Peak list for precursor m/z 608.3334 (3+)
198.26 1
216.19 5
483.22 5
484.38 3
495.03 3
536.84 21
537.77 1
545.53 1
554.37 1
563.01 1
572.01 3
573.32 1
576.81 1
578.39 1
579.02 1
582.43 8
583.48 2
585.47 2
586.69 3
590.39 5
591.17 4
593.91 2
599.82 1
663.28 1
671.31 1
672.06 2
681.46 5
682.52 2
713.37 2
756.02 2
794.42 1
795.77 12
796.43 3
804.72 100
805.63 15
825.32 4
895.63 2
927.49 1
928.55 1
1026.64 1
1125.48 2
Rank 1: SKPSVAKDDTLVVNGHR
P(correct): 99%
Precursor mass error: +4.7 ppm
Backbone bonds with an ion: 6 of 16
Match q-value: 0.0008
Source protein: Glyceraldehyde-3-phosphate dehydrogenase, glycosomal (P22512)
Position in protein: 68-84
Precursor neutral mass: 1821.978 Da
Peaks accounted for: y15^2+ = 804.72 | y15^3+ = 536.84 | y15-H2O^2+ = 795.77 | y5 = 582.43 | b2 = 216.19 | y4 = 483.22 | b16^2+ = 825.32 | b11^2+ = 572.01 | y5 isotope = 583.48 | y14^2+ = 756.02

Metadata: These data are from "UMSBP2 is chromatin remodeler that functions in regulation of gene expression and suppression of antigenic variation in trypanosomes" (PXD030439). Species: Trypanosoma brucei. Recorded for this sample: material: cell lysate; treatment: affinity pull-down with TbUMSBP2 bait; extract: high-salt eluate, SDS-PAGE gel band, tryptic digest. Proteolysis was carried out with trypsin. The fragmentation method was CID, and the measurements were made on LTQ Orbitrap. Fragments were measured at unit resolution, so match them within 0.5 m/z.